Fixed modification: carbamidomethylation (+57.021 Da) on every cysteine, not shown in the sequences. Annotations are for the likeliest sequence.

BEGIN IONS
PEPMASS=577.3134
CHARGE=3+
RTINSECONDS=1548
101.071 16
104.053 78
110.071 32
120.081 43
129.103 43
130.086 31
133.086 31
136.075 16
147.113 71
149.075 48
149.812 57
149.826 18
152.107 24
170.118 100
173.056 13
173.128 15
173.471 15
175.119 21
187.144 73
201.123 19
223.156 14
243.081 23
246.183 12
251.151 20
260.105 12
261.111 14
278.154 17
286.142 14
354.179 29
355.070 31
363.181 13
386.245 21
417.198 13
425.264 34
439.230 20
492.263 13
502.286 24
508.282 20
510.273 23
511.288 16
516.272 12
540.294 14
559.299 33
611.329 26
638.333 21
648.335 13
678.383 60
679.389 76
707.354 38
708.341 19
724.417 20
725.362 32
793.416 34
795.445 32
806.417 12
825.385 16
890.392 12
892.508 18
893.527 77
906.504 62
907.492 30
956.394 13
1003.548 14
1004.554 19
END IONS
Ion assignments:
| m/z | ion |
|---|---|
| 147.113 | y1 +K |
| 278.154 | y2 +M |
| 678.383 | y5 +SK(hib)V |
| 793.416 | y6 +D |
| 906.504 | y7 +L |
| 251.151 | b2 +HL |
| 439.230 | b4 +TS |
| 510.273 | b5 +A |
| 638.333 | b6 +Q |
| 725.362 | b7 +S |
| 363.181 | b7^2 |
| 129.103 | y1-18 |
| 130.086 | y1-17 |
| 492.263 | b5-18 |
| 707.354 | b7-18 |
| 708.341 | b7-17 |
| 354.179 | b7-18^2 |
| 806.417 | b8-18 |
| 223.156 | a2 |
| 417.198 | int DSK(hib) |
| 516.272 | int DSK(hib)V |
| 101.071 | immonium Q |
| 104.053 | immonium M |
| 110.071 | immonium H |
Peptide candidates:
  HLTSAQSVLDSK(hib)VMK | 90%
Calculated monoisotopic mass: 1728.9080 Da | Precursor neutral mass: 1728.918 Da | Order not fixed by the main ion series: H1-L2, T3-S4, S11-V13

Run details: Species: Mus musculus. The proteins were cleaved with trypsin. Tandem mass spectra were obtained on Q Exactive Plus by means of HCD fragmentation.